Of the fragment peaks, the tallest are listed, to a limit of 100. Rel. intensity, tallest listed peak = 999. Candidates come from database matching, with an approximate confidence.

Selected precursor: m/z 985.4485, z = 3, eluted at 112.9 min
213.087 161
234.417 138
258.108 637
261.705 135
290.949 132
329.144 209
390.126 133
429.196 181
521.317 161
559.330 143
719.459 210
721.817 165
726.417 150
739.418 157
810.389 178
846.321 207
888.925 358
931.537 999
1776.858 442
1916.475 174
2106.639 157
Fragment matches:
ion	m/z
y8	931.537
b3	258.108
y15	1776.858
y15(2+)	888.925
y6	719.459
b4	329.144
internal-DELA	429.196
y4	521.317
internal-DP	213.087
Candidates: {"DAAAEYDELAEPQDFQDDPDVVAFRK": 0.60}

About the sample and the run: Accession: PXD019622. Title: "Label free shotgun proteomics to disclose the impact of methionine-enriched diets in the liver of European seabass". Sampled organism(s): Dicentrarchus labrax. The sample: material: liver; time: 85 days of feeding. The sample was digested using trypsin. Instrument used: Q Exactive.